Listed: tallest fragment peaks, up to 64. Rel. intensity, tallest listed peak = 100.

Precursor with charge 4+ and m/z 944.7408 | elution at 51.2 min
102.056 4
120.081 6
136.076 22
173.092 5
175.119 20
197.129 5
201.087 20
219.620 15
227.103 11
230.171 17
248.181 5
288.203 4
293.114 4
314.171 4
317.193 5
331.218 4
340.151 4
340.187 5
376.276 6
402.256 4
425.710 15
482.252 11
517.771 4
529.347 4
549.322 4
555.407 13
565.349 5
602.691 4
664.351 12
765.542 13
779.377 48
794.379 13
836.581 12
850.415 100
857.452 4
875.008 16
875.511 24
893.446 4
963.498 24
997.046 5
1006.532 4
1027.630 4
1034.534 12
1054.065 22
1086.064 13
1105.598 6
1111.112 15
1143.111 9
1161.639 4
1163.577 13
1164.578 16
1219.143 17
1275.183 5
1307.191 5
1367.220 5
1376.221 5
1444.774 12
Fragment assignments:
  175.119 y1 +R
  288.203 y2 +L
  529.347 y4 +QL
  1086.064 y16++
  1307.191 y20++
  331.218 b1 +[+229.1629]-T
  402.256 b2 +A
  549.322 b3 +F
  664.351 b4 +D
  779.377 b5 +D
  850.415 b6 +A
  963.498 b7 +I
  1034.534 b8 +A
  1163.577 b9 +E
  1054.065 y16-CH4SO++
  1275.183 y20-CH4SO++
  173.092 int(AE-CO)
  201.087 int(AE)
  314.171 int(IAE)
  102.056 immonium E
  120.081 immonium F
  136.076 immonium Y
  230.171 tag ion
  1164.578 b9 M+1
Peptide matches:
1. [+229.1629]-TAFDDAIAELDTLNEDSYK[+229.1629]DSTLIM[+15.9949]QLLR - 0.90
Chemical formula: C159[13C]8H269N37[15N]2O57S
Monoisotopic mass: 3774.9279 Da
Backbone bonds with an ion: 13 of 28
From protein: 14-3-3 protein gamma (YWHAG, P61981)
Protein positions: 199-227
Taxon: Homo sapiens
Neutral mass: 3774.934 Da

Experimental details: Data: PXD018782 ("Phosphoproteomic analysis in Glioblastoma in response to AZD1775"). Sample: Homo sapiens. enzyme=trypsin. Fragmentation was done with HCD.